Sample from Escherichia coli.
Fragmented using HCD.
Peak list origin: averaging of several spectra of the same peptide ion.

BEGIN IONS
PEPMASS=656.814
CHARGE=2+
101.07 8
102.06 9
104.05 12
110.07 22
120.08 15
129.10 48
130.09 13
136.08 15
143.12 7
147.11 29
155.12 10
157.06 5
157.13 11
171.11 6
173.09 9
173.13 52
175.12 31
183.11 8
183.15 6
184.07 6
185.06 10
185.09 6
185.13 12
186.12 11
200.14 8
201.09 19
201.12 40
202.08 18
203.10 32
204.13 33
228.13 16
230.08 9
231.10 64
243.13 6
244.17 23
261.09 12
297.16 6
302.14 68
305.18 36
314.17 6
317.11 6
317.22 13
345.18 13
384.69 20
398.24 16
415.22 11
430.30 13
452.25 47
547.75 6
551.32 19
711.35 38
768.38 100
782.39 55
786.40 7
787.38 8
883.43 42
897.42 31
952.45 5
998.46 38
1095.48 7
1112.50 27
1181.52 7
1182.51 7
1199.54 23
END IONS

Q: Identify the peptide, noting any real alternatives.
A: LSNN[+0.9840]TAC[+57.0215]VFTGK 98%

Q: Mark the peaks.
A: imm. F 120.08, y1-H2O 129.10, y1-NH3 130.09, y1 147.11, int(TA) 173.09, a2 173.13, b2-H2O 183.11, int(SN-H2O) 184.07, y2-H2O 186.12, b2 201.12, int(SN) 202.08, y2 204.13, int(NN[+0.9840]) 230.08, b3-H2O 297.16, y3 305.18, int(SNN[+0.9840]) 317.11, y4 452.25, y10-H2O^2 547.75, y5 551.32, y6 711.35, y7 782.39, y8 883.43, y9 998.46, y10-NH3 1095.48, y10 1112.50, y11-H2O 1181.52, y11-NH3 1182.51, y11 1199.54

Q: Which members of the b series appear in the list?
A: b2.

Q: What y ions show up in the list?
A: y1, y2, y3, y4, y5, y6, y7, y8, y9, y10 and y11.

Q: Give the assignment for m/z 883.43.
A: m/z 883.43 is assigned as y8, that is, the last 8 residues (TACVFTGK), charge 1+.